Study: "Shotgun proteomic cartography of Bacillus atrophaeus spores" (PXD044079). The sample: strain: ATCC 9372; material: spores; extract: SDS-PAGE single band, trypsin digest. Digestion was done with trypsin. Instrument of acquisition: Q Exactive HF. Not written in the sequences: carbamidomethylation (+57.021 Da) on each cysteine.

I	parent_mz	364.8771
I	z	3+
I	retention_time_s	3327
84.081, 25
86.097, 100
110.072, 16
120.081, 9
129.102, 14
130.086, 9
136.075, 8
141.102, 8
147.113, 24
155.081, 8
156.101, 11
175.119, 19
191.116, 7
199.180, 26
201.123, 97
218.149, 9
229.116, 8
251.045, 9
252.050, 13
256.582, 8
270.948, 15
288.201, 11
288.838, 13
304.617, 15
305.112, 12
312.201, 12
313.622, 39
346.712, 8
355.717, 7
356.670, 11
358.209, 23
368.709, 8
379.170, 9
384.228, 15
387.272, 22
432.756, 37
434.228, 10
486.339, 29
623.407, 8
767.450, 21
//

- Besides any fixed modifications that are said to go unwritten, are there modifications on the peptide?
  No, there is none to report.

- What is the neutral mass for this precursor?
  From (m/z − 1.00728) × 3 we get 1091.609 Da.

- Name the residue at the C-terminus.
  R = arginine.

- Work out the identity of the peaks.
  175.119 y1 +R | 288.201 y2 +I | 387.272 y3 +V | 486.339 y4 +V | 623.407 y5 +H | 312.201 y5++ | 355.717 y6++ +S | 767.450 y7 +G | 384.228 y7++ | 432.756 y8++ +P | 288.838 y8+++ | 229.116 b2 +DI | 346.712 y6-H2O++ | 201.123 a2 | 155.081 internal PG | 379.170 internal PGSH | 86.097 imm. L/I | 110.072 imm. H

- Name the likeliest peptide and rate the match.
  * DIPGSHVVIR (99%)